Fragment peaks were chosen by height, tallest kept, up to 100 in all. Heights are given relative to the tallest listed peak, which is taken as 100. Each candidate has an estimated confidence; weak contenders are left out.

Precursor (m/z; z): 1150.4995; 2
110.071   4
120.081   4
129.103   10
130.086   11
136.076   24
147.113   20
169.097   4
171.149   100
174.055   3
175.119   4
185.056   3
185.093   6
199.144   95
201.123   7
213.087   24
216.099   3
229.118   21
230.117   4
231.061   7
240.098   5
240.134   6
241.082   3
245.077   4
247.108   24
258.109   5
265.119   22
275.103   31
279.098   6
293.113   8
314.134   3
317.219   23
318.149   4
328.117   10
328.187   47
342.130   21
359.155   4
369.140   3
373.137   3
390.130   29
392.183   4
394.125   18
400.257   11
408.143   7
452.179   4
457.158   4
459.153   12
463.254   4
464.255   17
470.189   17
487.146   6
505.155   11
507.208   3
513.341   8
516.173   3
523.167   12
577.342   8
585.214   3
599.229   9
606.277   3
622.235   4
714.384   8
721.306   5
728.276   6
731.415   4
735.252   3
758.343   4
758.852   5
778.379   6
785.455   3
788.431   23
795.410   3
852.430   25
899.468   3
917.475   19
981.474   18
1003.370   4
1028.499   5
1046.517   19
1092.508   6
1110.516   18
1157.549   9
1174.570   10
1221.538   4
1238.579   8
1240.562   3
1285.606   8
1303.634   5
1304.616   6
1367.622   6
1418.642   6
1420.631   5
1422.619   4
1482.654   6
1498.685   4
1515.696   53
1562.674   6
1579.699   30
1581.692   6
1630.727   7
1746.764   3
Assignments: 171.149 = a2, 199.144 = b2, 1515.696 = y13-CH4SO, 328.187 = b3, 275.103 = int(EY-H2O), 1579.699 = y13, 390.130 = int(EYD-H2O), 852.430 = y7, 213.087 = int(DP), 136.076 = imm. Y, 788.431 = y7-CH4SO, 317.219 = y3, 265.119 = int(EY-CO), 229.118 = int(VE), 342.130 = int(PDE), 147.113 = y1, 917.475 = y8-CH4SO, 1046.517 = y9-CH4SO, 1110.516 = y9, 981.474 = y8, 394.125 = int(YDD), 470.189 = int(PDEQ), 464.255 = y4, 523.167 = int(EYDD), 400.257 = y4-CH4SO, 130.086 = y1-NH3, 1174.570 = y10-CH4SO, 129.103 = y1-H2O, 328.117 = int(DDP), 599.229 = int(PDEQE), 577.342 = y5, 513.341 = y5-CH4SO, 293.113 = int(EY), 1238.579 = y10, 201.123 = int(VE-CO), 408.143 = int(EYD), 231.061 = int(DD), 1630.727 = y14-CH4SO, 778.379 = y6-NH3, 1367.622 = y11, 1482.654 = y12, 728.276 = int(PDEQEE), 1562.674 = y13-NH3, 185.093 = int(DP-CO), 1092.508 = y9-H2O, 1418.642 = y12-CH4SO, 279.098 = int(YD), 258.109 = int(EQ), 240.098 = int(EQ-H2O), 721.306 = b6, 1221.538 = y10-NH3, 245.077 = int(DE), 392.183 = int(VEY), 457.158 = int(DPDE), 230.117 = int(EQ-CO), 318.149 = int(LM(ox)G), 731.415 = y6-CH4SO, 795.410 = y6, 507.208 = int(VEYD), 606.277 = b5, 373.137 = int(DEQ)
Call: VVEYDDPDEQEEGW(diox)LM(ox)GIK
ID confidence: fairly high, 90%
Error: +0.3 ppm
Matched intensity: 83%
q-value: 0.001
Neutral mass: 2298.984 Da

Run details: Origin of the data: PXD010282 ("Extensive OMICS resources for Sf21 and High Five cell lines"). Species listed for the study: Spodoptera frugiperda and Trichoplusia ni. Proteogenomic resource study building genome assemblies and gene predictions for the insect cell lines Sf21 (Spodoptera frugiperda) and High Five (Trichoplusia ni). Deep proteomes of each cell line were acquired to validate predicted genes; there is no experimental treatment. Sample conditions: strain: Sf21; material: cells; extract: tryptic peptides, high pH reversed-phase prefractionated; method: MaxQuant Andromeda peak list, HCD FTMS. Cleaved with trypsin. Fragments with a clear isotope pattern were recalculated as singly charged ions.